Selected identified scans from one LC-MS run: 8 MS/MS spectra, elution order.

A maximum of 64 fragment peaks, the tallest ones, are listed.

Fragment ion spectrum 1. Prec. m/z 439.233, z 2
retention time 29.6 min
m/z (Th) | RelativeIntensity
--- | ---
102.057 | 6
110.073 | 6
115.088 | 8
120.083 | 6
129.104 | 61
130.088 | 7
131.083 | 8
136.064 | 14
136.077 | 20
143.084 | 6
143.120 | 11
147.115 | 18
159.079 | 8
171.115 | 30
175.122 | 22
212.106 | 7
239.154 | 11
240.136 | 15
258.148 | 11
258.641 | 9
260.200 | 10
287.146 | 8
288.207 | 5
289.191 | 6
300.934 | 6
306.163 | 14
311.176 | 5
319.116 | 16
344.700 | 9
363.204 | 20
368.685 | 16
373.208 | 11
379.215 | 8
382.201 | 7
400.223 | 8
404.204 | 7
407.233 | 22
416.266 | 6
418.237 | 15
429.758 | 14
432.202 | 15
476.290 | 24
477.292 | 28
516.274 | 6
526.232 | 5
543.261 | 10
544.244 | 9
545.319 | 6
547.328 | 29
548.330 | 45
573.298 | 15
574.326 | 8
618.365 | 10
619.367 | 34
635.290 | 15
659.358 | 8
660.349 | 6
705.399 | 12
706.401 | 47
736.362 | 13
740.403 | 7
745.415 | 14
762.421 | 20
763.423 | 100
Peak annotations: 130.09 -> y1-NH3 | 147.12 -> y1 | 240.14 -> b3-CH4SO | 260.20 -> y2 | 574.33 -> y5
Potential peptides:
1. M[Oxidation]GVNAELK	90%
Calculated monoisotopic mass: 876.4375 Da
Intensity explained: 6%
Residues whose order the peaks leave open: M1-V3, N4-E6

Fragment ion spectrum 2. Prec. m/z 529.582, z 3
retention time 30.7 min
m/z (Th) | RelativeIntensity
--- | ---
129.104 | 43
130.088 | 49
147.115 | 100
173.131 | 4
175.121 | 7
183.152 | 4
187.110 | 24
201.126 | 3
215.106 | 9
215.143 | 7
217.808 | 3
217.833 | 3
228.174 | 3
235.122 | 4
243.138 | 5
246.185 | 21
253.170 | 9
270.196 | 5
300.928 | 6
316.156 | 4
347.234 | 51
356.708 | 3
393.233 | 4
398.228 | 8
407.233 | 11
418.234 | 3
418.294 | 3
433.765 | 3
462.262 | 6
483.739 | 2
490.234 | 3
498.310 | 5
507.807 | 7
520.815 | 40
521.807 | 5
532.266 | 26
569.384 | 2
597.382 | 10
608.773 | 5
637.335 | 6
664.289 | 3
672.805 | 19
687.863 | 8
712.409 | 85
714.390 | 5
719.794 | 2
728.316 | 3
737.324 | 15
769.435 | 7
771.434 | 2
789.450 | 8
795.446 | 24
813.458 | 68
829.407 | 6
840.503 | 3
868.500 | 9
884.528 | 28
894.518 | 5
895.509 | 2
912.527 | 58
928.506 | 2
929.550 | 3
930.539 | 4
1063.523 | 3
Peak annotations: 175.12 -> y1 | 215.14 -> a2 | 243.14 -> b2 | 490.23 -> y4 | 608.77 -> y9^2 | 664.29 -> y10-NH3^2 | 672.81 -> y10^2 | 728.32 -> y11-H2O^2 | 737.32 -> y11^2
Potential peptides:
1. IEQYRYEDEADR	90%
Calculated monoisotopic mass: 1585.7009 Da
Intensity explained: 7%
Residues whose order the peaks leave open: Y4-D8, E9-D11

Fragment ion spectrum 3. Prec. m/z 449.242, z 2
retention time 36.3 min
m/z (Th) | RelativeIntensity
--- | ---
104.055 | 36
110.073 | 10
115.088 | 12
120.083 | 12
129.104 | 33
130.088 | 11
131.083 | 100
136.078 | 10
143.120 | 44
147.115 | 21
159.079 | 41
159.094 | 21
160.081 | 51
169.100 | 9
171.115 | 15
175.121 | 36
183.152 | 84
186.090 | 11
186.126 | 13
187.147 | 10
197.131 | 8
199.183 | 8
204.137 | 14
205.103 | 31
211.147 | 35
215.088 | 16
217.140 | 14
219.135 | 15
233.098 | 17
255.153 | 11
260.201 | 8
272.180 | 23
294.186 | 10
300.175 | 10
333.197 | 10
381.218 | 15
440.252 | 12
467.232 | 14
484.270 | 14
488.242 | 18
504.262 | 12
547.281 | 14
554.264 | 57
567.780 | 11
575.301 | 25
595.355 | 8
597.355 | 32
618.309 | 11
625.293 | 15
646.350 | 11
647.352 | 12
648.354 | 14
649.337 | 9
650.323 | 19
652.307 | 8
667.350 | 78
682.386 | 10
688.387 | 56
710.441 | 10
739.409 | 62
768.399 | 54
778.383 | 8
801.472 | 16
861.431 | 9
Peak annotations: 120.08 -> F immonium | 129.10 -> y1-H2O | 130.09 -> y1-NH3 | 131.08 -> a2 | 147.12 -> y1 | 159.08 -> b2 | 294.19 -> y2 | 381.22 -> y3 | 595.36 -> y5 | 682.39 -> y6 | 739.41 -> y7
Potential peptides:
1. SAGSTLSFK	99%
Calculated monoisotopic mass: 896.4603 Da
Intensity explained: 22%
Residues whose order the peaks leave open: S1-A2, T5-L6

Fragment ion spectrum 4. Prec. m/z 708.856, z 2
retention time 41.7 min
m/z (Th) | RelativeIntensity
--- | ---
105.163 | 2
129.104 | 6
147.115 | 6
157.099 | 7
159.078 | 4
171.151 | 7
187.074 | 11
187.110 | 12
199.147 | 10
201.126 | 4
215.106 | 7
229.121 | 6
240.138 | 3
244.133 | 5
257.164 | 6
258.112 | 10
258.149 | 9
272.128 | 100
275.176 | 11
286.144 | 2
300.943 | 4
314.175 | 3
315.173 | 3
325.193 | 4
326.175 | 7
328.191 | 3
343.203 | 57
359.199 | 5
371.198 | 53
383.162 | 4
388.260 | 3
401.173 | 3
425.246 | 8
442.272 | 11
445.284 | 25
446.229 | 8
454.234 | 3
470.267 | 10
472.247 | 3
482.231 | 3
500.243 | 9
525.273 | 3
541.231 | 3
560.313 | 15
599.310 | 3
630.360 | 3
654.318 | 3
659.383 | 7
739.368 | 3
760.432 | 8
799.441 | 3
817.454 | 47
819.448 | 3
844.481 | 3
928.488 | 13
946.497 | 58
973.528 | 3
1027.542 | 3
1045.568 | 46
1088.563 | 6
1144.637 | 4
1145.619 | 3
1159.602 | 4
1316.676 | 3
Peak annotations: 129.10 -> y1-H2O | 147.12 -> y1 | 159.08 -> a2 | 187.07 -> b2 | 244.13 -> y2-H2O | 258.11 -> b3 | 359.20 -> y3 | 446.23 -> y4 | 630.36 -> y6 | 844.48 -> y8 | 973.53 -> y9 | 1088.56 -> y10 | 1159.60 -> y11
Potential peptides:
1. DAAADETLAISPDK	90%
Calculated monoisotopic mass: 1415.6780 Da
Intensity explained: 10%
Residues whose order the peaks leave open: D1-A2, T7-L8, A9-I10, P12-D13

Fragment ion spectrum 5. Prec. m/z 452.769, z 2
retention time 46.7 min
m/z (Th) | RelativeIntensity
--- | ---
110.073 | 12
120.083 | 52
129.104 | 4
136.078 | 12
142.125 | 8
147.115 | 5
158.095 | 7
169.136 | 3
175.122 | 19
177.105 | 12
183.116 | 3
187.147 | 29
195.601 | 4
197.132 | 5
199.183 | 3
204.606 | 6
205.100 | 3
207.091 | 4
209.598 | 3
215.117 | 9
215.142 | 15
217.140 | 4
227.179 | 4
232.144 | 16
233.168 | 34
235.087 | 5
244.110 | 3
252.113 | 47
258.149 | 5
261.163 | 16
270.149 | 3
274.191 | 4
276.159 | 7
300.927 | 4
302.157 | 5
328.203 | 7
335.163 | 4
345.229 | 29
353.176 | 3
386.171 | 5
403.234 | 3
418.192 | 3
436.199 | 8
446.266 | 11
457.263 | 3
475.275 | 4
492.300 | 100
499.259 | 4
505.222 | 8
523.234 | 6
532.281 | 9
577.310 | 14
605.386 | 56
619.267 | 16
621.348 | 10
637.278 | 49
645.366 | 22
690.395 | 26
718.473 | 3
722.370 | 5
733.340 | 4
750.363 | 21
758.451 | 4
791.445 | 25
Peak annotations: 129.10 -> y1-H2O | 147.12 -> y1 | 187.15 -> a2 | 197.13 -> b2-H2O | 215.14 -> b2 | 258.15 -> y2-H2O | 276.16 -> y2 | 446.27 -> y4 | 577.31 -> y5 | 690.40 -> y6 | 791.45 -> y7
Potential peptides:
1. ITLMGIEK	99%
Calculated monoisotopic mass: 903.5099 Da
Intensity explained: 18%
Residues whose order the peaks leave open: G5-I6

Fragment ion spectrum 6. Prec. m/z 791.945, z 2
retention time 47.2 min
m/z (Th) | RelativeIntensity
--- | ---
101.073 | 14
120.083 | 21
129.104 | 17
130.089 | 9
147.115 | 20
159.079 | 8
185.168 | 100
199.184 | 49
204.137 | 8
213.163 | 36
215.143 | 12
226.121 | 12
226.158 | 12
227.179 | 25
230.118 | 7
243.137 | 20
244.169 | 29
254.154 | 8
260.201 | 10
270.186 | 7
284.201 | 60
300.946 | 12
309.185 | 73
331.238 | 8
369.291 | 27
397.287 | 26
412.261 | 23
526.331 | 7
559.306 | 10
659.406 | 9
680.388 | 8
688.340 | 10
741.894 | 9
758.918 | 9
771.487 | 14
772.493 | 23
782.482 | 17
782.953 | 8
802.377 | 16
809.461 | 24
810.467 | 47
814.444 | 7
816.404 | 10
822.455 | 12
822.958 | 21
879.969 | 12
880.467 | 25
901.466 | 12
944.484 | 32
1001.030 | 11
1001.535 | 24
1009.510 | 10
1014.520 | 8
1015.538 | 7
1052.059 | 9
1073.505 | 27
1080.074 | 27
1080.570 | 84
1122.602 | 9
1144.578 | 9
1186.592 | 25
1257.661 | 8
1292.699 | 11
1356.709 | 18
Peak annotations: 101.07 -> Q immonium | 129.10 -> y1-H2O | 130.09 -> y1-NH3 | 147.12 -> y1 | 199.18 -> a2 | 226.16 -> y2-H2O | 227.18 -> b2 | 244.17 -> y2 | 284.20 -> b3 | 369.29 -> a4 | 397.29 -> b4 | 412.26 -> y4 | 688.34 -> y6 | 816.40 -> y7 | 880.47 -> y8-CH4SO | 1009.51 -> y9-CH4SO | 1073.51 -> y9 | 1122.60 -> y10-CH4SO | 1186.59 -> y10 | 1292.70 -> y12-CH4SO | 1356.71 -> y12
Potential peptides:
1. IIGLLEQQEM[Oxidation]PAPK	99%
Calculated monoisotopic mass: 1581.8436 Da
Intensity explained: 36%
Residues whose order the peaks leave open: E6-Q7, E9-M10, P11-A12

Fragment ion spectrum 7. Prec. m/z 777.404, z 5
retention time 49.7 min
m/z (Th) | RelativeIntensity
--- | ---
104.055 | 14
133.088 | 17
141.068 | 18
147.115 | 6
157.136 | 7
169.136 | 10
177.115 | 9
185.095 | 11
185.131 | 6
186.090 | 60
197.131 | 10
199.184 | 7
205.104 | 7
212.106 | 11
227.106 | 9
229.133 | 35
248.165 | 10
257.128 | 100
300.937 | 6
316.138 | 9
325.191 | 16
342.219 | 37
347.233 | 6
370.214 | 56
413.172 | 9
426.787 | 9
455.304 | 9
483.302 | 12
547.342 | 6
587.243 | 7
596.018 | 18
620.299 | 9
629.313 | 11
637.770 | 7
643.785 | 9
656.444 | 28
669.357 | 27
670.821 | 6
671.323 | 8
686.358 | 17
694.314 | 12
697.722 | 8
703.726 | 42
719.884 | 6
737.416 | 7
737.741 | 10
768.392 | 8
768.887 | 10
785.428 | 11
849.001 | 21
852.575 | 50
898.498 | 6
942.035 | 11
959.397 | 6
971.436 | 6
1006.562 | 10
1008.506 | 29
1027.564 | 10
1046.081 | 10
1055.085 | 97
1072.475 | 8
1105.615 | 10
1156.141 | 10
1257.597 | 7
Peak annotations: 104.06 -> M immonium | 147.12 -> y1 | 157.14 -> AI-CO internal | 169.14 -> VP-CO internal | 185.13 -> AI internal | 186.09 -> b3 | 197.13 -> VP internal | 227.11 -> PE internal | 229.13 -> a4 | 248.17 -> y2 | 257.13 -> b4 | 342.22 -> a5 | 347.23 -> y3 | 370.21 -> b5 | 413.17 -> PEGE internal | 426.79 -> y8^2 | 455.30 -> a6 | 483.30 -> b6 | 656.44 -> y6 | 670.82 -> b14^2 | 671.32 -> b14^2 iso1 | 703.73 -> y20^3 | 737.42 -> y21^3 | 849.00 -> y16^2 | 852.58 -> y8 | 942.04 -> y18^2 | 1006.56 -> y19^2 | 1046.08 -> y20-H2O^2 | 1055.09 -> y20^2 | 1105.62 -> y21^2 | 1156.14 -> y22^2
Potential peptides:
1. GGAAIIFADHGNSETMTTPEGEPHTAHTTVPVPVIVTK	90%
Calculated monoisotopic mass: 3881.9258 Da
Intensity explained: 67%
Residues whose order the peaks leave open: G1-A3, F7-E14, T15-M16, G21-E22, P23-V30, P31-V32, P33-I35

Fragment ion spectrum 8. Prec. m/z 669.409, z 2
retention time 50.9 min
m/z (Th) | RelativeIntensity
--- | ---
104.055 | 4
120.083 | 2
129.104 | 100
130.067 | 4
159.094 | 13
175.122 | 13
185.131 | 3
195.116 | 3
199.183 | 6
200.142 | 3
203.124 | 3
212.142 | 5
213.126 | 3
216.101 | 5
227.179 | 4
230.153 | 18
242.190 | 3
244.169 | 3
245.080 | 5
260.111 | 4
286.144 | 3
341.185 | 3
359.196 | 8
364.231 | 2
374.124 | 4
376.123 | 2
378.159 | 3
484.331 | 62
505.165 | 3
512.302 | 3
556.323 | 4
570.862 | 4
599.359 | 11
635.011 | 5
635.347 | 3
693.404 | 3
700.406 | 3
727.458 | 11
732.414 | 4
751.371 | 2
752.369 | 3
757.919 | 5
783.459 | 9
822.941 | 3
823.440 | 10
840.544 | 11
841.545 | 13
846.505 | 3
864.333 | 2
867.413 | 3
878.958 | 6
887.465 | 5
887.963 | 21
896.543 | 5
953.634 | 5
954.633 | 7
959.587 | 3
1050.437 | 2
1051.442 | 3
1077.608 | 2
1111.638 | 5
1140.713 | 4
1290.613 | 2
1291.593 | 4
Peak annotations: 175.12 -> y1 | 199.18 -> a2 | 227.18 -> b2 | 512.30 -> y4 | 556.32 -> y10^2 | 783.46 -> y7 | 896.54 -> y8 | 1111.64 -> y10
Potential peptides:
1. LLSQLSALSHIR	90%
Calculated monoisotopic mass: 1336.7827 Da
Intensity explained: 10%
Residues whose order the peaks leave open: S3-Q4, S6-L8, S9-I11
Probably co-isolated: TKEMDEEWLLKDPIVR (3+, m/z 668.02): 230.15 -> b2 | 359.20 -> b3 | 484.33 -> y4 | 599.36 -> y5 | 727.46 -> y6 | 840.54 -> y7 | 953.63 -> y8

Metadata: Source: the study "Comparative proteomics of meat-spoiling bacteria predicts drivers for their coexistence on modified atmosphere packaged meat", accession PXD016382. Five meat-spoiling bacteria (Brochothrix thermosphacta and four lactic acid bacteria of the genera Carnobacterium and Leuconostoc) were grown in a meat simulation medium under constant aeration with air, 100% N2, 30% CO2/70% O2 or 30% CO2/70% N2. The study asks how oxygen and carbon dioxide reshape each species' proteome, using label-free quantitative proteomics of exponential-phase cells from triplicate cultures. Conditions of this sample: material: bacterial cells; medium: meat simulation medium; time: exponential growth phase. The protease here was trypsin. For these measurements the instrument was Q Exactive HF-X and fragmentation was done by HCD.